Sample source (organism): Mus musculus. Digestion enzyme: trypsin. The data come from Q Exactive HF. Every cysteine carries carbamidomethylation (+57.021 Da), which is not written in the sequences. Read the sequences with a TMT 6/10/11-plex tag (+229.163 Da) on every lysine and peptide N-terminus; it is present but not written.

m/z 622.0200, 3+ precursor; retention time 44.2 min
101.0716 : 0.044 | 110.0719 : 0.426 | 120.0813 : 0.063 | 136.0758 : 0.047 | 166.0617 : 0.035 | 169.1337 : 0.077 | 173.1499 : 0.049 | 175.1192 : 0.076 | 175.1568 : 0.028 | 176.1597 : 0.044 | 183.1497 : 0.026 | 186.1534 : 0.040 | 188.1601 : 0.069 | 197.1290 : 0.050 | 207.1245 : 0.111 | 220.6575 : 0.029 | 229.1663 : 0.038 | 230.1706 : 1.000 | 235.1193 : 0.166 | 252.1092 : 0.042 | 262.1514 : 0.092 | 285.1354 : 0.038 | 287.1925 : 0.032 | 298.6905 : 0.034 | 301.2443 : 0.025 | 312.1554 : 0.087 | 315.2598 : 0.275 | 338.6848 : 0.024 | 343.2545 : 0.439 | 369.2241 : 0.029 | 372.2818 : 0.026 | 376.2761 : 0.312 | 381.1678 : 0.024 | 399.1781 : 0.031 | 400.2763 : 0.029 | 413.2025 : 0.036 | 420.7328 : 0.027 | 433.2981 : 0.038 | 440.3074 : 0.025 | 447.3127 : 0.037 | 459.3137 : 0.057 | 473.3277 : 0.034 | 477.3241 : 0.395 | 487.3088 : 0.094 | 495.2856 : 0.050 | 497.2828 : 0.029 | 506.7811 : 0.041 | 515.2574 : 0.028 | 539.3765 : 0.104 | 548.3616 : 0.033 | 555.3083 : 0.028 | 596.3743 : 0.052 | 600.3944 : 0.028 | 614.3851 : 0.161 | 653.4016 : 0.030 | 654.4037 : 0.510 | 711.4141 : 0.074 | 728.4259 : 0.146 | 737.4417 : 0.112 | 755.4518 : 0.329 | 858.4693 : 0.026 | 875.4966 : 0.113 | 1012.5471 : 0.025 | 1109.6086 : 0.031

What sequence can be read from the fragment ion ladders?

The neutral mass of the precursor (m/z 622.0200, 3+) is 1863.038 Da.

The y-ion series, read from the C-terminus, with a start of 19.018 (water plus a proton):
y1 376.2761: +357.2583 = K(+229.16)
y2 477.3241: +101.0480 = T
y3 614.3851: +137.0610 = H
y4 728.4259: +114.0408 = N
y5 875.4966: +147.0707 = F
y6 1012.5471: +137.0505 = H
y7 1109.6086: +97.0615 = P
Subtract the last y ion from the whole peptide (MH+): 754.44 = residues left unassigned

b series (read from the N-terminus; start 1.007, a proton):
b1 343.2545: +342.2472 = L/I with the terminal +229.16
b2 440.3074: +97.0529 = P
b3 539.3765: +99.0691 = V
b4 654.4037: +115.0272 = D
b5 755.4518: +101.0481 = T

Assigned peptide LPVDTPHFNHTK, theoretical mass 1863.041 Da. These steps cannot tell L from I.

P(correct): 0.90
Fragment matches:
110.0719  H immonium
120.0813  F immonium
169.1337  int(PV-CO)
197.1290  int(PV)
207.1245  int(PH-CO)
230.1706  cleaved tag
235.1193  int(PH)
252.1092  int(NH)
285.1354  int(HF)
298.6905  y3-H2O++
312.1554  int(PVD)
315.2598  a1
343.2545  b1
376.2761  y1
399.1781  int(HFN)
413.2025  int(PVDT)
440.3074  b2
459.3137  y2-H2O
477.3241  y2
495.2856  b7++
506.7811  y6++
539.3765  b3
555.3083  y7++
596.3743  y3-H2O
614.3851  y3
654.4037  b4
728.4259  y4
737.4417  b5-H2O
755.4518  b5
858.4693  y5-NH3
875.4966  y5
1012.5471  y6
1109.6086  y7